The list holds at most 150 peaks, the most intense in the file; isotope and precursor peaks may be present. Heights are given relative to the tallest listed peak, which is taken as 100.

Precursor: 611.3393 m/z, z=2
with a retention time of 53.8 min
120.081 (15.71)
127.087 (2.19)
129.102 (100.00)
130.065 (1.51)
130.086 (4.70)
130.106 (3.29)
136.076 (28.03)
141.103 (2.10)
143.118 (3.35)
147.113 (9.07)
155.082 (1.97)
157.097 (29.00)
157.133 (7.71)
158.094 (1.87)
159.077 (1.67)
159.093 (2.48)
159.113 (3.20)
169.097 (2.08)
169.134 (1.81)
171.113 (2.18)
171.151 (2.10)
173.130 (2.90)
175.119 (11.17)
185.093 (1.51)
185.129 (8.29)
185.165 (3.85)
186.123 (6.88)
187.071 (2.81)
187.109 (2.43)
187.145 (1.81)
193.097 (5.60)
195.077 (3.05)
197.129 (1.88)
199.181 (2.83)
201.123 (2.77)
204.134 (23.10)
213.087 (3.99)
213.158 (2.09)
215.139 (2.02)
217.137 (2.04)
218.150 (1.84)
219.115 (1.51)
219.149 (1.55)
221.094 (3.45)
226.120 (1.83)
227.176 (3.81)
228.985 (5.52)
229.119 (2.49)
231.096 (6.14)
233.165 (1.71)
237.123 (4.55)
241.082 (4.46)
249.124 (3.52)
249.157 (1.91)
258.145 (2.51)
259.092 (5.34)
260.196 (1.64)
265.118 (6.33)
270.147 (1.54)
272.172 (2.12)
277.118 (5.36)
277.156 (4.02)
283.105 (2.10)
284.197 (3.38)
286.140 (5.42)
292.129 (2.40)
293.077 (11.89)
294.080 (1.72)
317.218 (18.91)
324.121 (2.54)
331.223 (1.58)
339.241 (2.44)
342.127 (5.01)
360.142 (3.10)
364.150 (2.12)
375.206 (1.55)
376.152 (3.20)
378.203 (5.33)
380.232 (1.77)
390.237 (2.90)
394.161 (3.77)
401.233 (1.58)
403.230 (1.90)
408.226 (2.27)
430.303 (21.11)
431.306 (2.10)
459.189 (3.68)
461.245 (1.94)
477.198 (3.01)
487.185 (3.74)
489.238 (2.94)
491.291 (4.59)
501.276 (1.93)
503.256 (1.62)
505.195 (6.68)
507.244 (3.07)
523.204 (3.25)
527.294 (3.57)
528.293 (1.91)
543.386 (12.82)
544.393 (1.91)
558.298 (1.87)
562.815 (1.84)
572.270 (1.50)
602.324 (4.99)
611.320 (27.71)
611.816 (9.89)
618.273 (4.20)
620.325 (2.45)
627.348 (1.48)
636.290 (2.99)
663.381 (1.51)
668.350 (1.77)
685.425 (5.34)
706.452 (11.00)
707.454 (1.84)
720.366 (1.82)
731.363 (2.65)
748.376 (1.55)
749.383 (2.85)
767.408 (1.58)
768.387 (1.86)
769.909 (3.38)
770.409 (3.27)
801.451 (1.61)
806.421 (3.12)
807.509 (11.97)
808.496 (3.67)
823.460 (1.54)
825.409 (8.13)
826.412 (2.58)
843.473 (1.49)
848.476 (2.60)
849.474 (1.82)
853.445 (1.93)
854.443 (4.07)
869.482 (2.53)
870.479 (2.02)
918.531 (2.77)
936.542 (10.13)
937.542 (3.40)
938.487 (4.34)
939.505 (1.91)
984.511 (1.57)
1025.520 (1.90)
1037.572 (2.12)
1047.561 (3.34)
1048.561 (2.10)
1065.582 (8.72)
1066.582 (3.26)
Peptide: GVEETYILLGK, probability 99%
Modifications: none
Precursor error: -1.0 ppm
Cleavages seen: 8 of 10
Residues whose order the peaks leave open: G1-V2, E4-T5
Peaks accounted for: 129.102: a2, 130.086: y1-NH3, 130.106: a2 M+1, 136.076: immonium Y, 143.118: internal-LG-CO, 147.113: y1, 157.097: b2, 171.113: internal-LG, 186.123: y2-H2O, 187.109: y2-NH3, 199.181: internal-IL-CO, 201.123: internal-VE-CO, 204.134: y2, 213.087: internal-ET-H2O, 227.176: internal-IL, 229.119: internal-VE, 231.096: internal-ET, 237.123: internal-TY-CO, 241.082: internal-EE-H2O, 258.145: a3, 259.092: internal-EE, 265.118: internal-TY, 277.156: internal-YI, 284.197: internal-LLG, 286.140: b3, 317.218: y3, 342.127: internal-EET-H2O, 360.142: internal-EET, 376.152: internal-ETY-H2O, 378.203: internal-TYI, 390.237: internal-YIL, 394.161: internal-ETY, 430.303: y4, 431.306: y4 M+1, 491.291: internal-TYIL, 507.244: internal-ETYI, 523.204: internal-EETY, 543.386: y5, 544.393: y5 M+1, 706.452: y6, 707.454: y6 M+1, 918.531: y8-H2O, 936.542: y8, 937.542: y8 M+1, 1065.582: y9, 1066.582: y9 M+1

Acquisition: The sample: organism: Metallosphaera javensis; material: whole cells; treatment: none (host monoculture). Digestion of the proteins employed trypsin. MS2 spectra: HCD, acquired on Orbitrap Exploris 480.